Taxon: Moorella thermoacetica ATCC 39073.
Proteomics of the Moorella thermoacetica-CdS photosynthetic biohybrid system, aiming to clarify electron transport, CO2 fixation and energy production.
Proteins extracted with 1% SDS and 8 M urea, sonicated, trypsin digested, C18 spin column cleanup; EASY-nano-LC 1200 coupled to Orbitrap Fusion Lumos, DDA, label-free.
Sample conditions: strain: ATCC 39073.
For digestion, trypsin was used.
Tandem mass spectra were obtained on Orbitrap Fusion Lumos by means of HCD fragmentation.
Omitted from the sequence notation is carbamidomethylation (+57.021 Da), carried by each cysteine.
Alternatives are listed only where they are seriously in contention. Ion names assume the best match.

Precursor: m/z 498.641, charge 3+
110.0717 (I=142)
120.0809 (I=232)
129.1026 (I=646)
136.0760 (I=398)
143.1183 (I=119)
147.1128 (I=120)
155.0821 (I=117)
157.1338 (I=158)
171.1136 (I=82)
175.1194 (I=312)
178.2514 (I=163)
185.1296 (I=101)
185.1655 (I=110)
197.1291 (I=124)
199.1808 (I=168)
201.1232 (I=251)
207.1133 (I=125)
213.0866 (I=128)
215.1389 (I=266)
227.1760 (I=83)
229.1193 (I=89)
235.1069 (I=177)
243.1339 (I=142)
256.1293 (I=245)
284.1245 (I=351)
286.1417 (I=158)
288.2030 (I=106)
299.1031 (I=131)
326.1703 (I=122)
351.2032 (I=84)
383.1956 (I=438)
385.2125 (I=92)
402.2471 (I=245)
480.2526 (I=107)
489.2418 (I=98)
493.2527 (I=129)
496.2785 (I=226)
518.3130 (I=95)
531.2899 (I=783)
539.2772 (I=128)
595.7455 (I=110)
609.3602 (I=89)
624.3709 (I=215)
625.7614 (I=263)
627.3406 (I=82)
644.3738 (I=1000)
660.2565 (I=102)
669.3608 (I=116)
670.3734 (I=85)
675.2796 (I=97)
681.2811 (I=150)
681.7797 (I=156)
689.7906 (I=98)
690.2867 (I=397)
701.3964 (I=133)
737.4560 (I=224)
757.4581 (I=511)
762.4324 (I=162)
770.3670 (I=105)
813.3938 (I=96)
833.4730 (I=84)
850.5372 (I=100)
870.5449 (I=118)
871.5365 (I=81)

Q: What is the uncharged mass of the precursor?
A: Mass (neutral) 1492.901 Da, computed as (m/z − 1.00728) × 3.

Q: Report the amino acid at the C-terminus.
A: R (arginine).

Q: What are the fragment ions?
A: y1 175.1194, y2 288.2030, y3 402.2471, y4 531.2899, y5 644.3738, y6 757.4581, y7 870.5449, b6 624.3709, b7 737.4560, b8 850.5372, internal PGE 284.1245, internal GEV 286.1417, internal PGEV 383.1956, internal PGEVL 496.2785, internal PGEVLL 609.3602

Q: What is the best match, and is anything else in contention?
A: LKPGEVLLLENLR
Posterior probability: 99%

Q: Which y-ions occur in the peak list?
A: y1, y2, y3, y4, y5, y6 and y7.

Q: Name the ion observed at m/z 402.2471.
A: mz=402.2471; ion=y3; description=the last 3 residues (NLR), charge 1+

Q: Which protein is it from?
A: Phosphoglycerate kinase (pgk, Q2RLU1), residues 106 to 118 (not unique: other genes encoding it, 1).

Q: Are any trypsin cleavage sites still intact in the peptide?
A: Missed cleavages: none.